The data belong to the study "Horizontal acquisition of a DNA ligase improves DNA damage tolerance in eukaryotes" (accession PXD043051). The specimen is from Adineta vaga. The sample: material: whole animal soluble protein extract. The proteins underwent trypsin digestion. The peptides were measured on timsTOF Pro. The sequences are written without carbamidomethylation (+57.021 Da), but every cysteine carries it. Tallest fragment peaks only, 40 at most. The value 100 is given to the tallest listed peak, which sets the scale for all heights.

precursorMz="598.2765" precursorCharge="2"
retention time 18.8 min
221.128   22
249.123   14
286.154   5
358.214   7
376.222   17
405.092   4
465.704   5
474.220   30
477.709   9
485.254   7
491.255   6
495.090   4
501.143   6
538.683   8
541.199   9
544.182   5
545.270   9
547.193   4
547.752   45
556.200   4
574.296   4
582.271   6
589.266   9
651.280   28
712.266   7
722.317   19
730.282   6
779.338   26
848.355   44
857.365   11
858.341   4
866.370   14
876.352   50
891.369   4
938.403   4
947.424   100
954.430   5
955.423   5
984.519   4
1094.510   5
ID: TFVS(-18.01)GACDASAK - very likely
Chemical formula: C50H78N14O18S
Monoisotopic mass: 1194.5339 Da
Bonds covered: 9 of 11
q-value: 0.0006
Residues the ladder does not order: S10-K12
Fragment annotation:
m/z 947.424: y10
m/z 547.752: y11²⁺
m/z 848.355: y9
m/z 474.220: y10²⁺
m/z 651.280: y6
m/z 779.338: y8
m/z 221.128: a2
m/z 722.317: y7
m/z 376.222: y4
m/z 249.123: b2
m/z 545.270: b6
m/z 589.266: prec-H2O²⁺
m/z 358.214: y4-H2O
m/z 491.255: y5
m/z 1094.510: y11
m/z 465.704: y10-NH3²⁺
m/z 891.369: b9